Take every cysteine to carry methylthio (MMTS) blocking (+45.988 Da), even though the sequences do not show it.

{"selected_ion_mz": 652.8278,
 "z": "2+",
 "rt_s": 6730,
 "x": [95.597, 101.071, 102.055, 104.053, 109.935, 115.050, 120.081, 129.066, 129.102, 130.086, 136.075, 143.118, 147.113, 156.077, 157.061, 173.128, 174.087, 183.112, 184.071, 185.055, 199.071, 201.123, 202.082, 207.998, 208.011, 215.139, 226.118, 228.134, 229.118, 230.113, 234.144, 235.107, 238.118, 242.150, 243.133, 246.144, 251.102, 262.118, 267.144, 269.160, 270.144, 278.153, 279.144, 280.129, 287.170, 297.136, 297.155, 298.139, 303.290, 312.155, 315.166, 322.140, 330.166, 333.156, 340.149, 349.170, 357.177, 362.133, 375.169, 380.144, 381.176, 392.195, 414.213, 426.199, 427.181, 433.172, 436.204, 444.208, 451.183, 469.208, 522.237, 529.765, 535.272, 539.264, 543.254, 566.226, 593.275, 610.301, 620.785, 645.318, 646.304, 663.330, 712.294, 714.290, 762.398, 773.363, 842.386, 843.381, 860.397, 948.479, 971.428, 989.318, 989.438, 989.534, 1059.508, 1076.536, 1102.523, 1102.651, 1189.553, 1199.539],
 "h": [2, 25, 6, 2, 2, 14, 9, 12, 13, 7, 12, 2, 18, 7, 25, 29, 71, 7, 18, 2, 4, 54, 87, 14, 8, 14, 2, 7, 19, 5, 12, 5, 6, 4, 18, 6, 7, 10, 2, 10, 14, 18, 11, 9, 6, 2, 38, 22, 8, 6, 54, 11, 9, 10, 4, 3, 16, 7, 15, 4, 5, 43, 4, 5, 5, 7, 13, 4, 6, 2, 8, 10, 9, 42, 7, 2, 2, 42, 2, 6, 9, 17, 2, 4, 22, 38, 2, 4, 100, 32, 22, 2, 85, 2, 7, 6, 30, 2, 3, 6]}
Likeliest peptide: DLQWVQVSDSK 99%
Modified residues: none
Calculated monoisotopic mass: 1303.6408 Da
Explained intensity: 21%
Bond coverage: 9 of 10
From protein: Kinesin-like protein KIF20B (Kif20b, Q80WE4)
Position in protein: 313-323
Observed mass: 1303.641 Da
Order not fixed by the main ion series: D1-L2
Matched peaks: 101.07: Imm-Q; 129.10: y1-H2O; 130.09: y1-NH3; 147.11: y1; 201.12: a2; 229.12: b2; 234.14: y2; 340.15: b3-NH3; 349.17: y3; 357.18: b3; 436.20: y4; 529.77: y9-H2O 2+; 535.27: y5; 543.25: b4; 645.32: y6-H2O; 646.30: y6-NH3; 663.33: y6; 762.40: y7; 948.48: y8; 1059.51: y9-NH3; 1076.54: y9
Likely also present: NSLESYAFNMK (2+, m/z 652.30): 202.08: b2; 278.15: y2; 315.17: b3; 392.20: y3; 444.21: b4; 539.26: y4; 610.30: y5; 773.36: y6; 860.40: y7; 989.44: y8; 1102.52: y9; 1189.55: y10

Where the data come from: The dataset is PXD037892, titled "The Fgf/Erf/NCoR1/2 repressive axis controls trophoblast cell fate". Taxonomy: Mus musculus. Recorded for this sample: strain: TSGFP trophoblast stem cell line; material: trophoblast stem cells; genotype: Tbl1x-3xFlag overexpression; treatment: PD0325901; dose: 3 µM; extract: anti-FLAG co-immunoprecipitation of nuclear extract, on-bead digest; method: Q Exactive HF. Enzymatic digestion was performed using trypsin. The technique used to fragment the peptides was HCD.